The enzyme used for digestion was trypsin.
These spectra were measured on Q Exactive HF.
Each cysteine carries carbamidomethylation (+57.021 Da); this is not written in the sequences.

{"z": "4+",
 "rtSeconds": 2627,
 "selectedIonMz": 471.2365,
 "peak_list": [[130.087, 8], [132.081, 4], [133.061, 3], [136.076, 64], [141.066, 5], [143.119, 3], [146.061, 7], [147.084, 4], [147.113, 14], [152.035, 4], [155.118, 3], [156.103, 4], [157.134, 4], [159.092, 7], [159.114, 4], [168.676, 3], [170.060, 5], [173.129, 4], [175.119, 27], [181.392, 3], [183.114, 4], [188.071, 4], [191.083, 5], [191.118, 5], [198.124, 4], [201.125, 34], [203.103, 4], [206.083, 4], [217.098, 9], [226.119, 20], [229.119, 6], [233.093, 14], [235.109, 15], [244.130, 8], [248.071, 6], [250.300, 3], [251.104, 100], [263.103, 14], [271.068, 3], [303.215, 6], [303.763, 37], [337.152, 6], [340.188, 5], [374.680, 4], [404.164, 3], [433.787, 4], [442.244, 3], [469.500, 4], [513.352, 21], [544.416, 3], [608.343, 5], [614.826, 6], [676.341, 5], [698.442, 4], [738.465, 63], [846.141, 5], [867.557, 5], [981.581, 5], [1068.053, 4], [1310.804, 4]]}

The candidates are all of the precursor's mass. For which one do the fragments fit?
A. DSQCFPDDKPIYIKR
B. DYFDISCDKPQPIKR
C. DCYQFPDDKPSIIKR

The answer is DYFDISCDKPQPIKR, option B. How many b and y ions match? 2 for A, 7 for B and 2 for C.

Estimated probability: 0.98
Marked peaks: {"251.104": "a2", "136.076": "immonium Y", "738.465": "y6", "201.125": "IS internal", "175.119": "y1", "513.352": "y4", "226.119": "PQ internal", "235.109": "FD-CO internal", "263.103": "FD internal", "244.130": "DK internal", "303.215": "y2", "614.826": "y10++", "248.071": "SC internal", "229.119": "DI internal", "981.581": "y8", "183.114": "IS-H2O internal", "198.124": "PQ-CO internal", "173.129": "IS-CO internal", "433.787": "y7++", "404.164": "CDK internal"}